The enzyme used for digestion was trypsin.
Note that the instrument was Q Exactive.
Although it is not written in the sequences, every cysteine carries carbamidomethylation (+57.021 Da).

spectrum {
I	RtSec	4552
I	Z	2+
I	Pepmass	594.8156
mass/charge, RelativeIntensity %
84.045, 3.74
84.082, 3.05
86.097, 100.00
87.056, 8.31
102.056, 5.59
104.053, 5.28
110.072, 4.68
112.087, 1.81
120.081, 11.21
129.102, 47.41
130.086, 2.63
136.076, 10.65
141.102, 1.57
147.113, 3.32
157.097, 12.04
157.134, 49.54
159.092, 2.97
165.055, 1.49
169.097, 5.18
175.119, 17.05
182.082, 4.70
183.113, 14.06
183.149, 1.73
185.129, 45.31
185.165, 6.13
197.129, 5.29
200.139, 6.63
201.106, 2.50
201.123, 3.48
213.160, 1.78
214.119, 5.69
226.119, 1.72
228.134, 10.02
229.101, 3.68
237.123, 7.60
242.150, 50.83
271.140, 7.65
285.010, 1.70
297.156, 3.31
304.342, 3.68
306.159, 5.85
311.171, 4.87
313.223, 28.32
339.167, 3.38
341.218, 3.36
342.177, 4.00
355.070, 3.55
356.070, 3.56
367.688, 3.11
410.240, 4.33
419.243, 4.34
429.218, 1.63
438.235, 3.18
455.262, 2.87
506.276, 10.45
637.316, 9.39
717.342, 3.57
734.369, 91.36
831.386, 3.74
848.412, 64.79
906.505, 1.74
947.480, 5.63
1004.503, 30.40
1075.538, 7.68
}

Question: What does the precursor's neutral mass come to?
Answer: Using (m/z − 1.00728) × 2, the mass is 1187.617 Da.

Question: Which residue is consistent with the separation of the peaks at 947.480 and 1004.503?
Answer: The peaks are 57.023 apart, matching glycine (G) with residue mass 57.021.

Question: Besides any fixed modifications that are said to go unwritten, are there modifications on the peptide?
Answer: No reportable modification.

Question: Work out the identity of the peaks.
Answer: 86.097 [imm L/I], 87.056 [imm N], 104.053 [imm M], 112.087 [imm R-NH3], 129.102 [int GV-CO], 157.097 [int GV], 157.134 [a2], 175.119 [y1], 183.113 [int SL-H2O], 185.129 [b2], 201.106 [int PM-CO], 201.123 [int SL], 214.119 [int VN], 228.134 [int AGV], 229.101 [int PM], 242.150 [b3], 271.140 [int GVN], 306.159 [y2], 311.171 [int VNP], 313.223 [a4], 341.218 [b4], 342.177 [int AGVN], 367.688 [y6++], 419.243 [y3], 429.218 [int PMSL], 438.235 [b5-NH3], 455.262 [b5], 506.276 [y4], 637.316 [y5], 717.342 [y6-NH3], 734.369 [y6], 831.386 [y7-NH3], 848.412 [y7], 947.480 [y8], 1004.503 [y9], 1075.538 [y10]

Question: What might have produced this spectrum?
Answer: LAGVNPMSLMR, 0.99

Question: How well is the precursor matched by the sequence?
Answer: The computed m/z is 594.8150; the error is therefore +1.0 ppm.